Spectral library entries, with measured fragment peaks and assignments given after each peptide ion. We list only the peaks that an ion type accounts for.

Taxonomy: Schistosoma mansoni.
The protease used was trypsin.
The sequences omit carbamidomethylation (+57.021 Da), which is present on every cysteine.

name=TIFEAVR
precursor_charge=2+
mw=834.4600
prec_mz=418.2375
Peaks
72.081 (14) imm V
74.060 (8) a1
84.045 (3) imm E-H2O
86.097 (73) imm L/I
102.055 (2) imm E
112.087 (2) imm R-NH3
120.081 (18) imm F
158.092 (5) y1-NH3
171.113 (3) internal AV
175.119 (20) y1
187.144 (100) a2
197.129 (1) b2-H2O
201.086 (1) internal EA
215.139 (8) b2
249.122 (5) internal FE-CO
257.160 (5) y2-NH3
274.187 (2) y2
277.117 (10) internal FE
328.198 (4) y3-NH3
345.224 (14) y3
348.155 (9) internal FEA
456.255 (1) y4-H2O
474.265 (10) y4
604.307 (2) y5-NH3
621.334 (43) y5
Probability correct: 99%

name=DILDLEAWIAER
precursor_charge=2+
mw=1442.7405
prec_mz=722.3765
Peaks
102.055 (3) imm E
112.087 (3) imm R-NH3
157.133 (3) internal IA-CO
158.092 (4) y1-NH3
175.119 (24) y1
185.128 (3) internal IA
199.180 (5) internal IL-CO
201.123 (100) a2
215.139 (5) internal LE-CO
227.175 (4) internal IL
229.118 (42) b2
243.132 (6) internal LE
258.122 (2) internal AW
304.161 (3) y2
314.171 (4) internal LEA
342.201 (6) b3
375.199 (8) y3
429.195 (4) internal DLEA
457.229 (6) b4
488.284 (9) y4
674.359 (16) y5
728.375 (5) y6-NH3
745.398 (32) y6
874.441 (25) y7
987.528 (17) y8
1102.552 (32) y9
1215.629 (14) y10
Probability correct: 99%